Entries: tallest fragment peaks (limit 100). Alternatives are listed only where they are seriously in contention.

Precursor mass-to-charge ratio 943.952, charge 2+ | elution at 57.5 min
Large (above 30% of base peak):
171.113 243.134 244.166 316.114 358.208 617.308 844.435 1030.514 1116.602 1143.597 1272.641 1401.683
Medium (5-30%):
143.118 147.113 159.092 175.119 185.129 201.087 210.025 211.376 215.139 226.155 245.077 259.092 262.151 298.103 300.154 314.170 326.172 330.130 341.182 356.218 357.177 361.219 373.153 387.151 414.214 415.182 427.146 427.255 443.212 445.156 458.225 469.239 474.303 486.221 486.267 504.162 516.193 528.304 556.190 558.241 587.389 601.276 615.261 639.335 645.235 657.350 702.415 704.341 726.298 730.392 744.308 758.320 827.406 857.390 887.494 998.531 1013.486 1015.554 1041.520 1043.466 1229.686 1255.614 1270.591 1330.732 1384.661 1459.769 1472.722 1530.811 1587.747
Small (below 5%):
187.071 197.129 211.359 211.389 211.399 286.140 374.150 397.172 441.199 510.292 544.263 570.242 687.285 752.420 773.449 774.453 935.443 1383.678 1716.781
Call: VAEN(deam)AEELWNLMQNPK
Match confidence: 99%
Elemental formula: C82H127N21O28S
Source protein: Ferredoxin--NADP reductase (petH, Q55318)
Location: 350-365
Taxon: Synechocystis sp.
Residues whose order the peaks leave open: V1-A2
Annotated peaks:
147.113 → y1 +K
244.166 → y2 +P
358.208 → y3 +N
486.267 → y4 +Q
617.308 → y5 +M
730.392 → y6 +L
844.435 → y7 +N
1030.514 → y8 +W
1143.597 → y9 +L
1272.641 → y10 +E
1401.683 → y11 +E
1472.722 → y12 +A
1587.747 → y13 +N(deam)
1716.781 → y14 +E
171.113 → b2 +VA
300.154 → b3 +E
415.182 → b4 +N(deam)
486.221 → b5 +A
615.261 → b6 +E
744.308 → b7 +E
857.390 → b8 +L
1043.466 → b9 +W
1270.591 → b11 +NL
226.155 → y2-H2O
341.182 → y3-NH3
469.239 → y4-NH3
827.406 → y7-NH3
1013.486 → y8-NH3
1255.614 → y10-NH3
1383.678 → y11-H2O
1384.661 → y11-NH3
397.172 → b4-H2O
726.298 → b7-H2O
143.118 → a2
458.225 → a5
935.443 → precursor-NH3^2
187.071 → int. N(deam)A
201.087 → int. AE
215.139 → int. EL-CO
243.134 → int. EL
245.077 → int. EN(deam)
259.092 → int. EE
298.103 → int. AEN(deam)-H2O
316.114 → int. AEN(deam)
330.130 → int. AEE
374.150 → int. MQN
387.151 → int. AEN(deam)A
414.214 → int. LWN
443.212 → int. AEEL
445.156 → int. EN(deam)AE
159.092 → imm W

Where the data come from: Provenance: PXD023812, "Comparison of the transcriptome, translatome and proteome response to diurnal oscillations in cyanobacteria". The sample was prepared from Synechocystis sp. PCC 6803 substr. GT-I. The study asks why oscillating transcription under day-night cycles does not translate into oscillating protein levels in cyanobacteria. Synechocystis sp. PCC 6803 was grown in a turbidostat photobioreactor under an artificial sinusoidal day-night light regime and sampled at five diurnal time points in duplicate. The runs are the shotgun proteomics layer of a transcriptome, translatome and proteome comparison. Sample details: strain: PCC 6803 substrain GT-I; material: cells; medium: BG-11; setting: turbidostat photobioreactor, artificial day-night light regime, 7% CO2. Proteins were cut into peptides with trypsin. Spectra were recorded on Q Exactive HF using HCD fragmentation.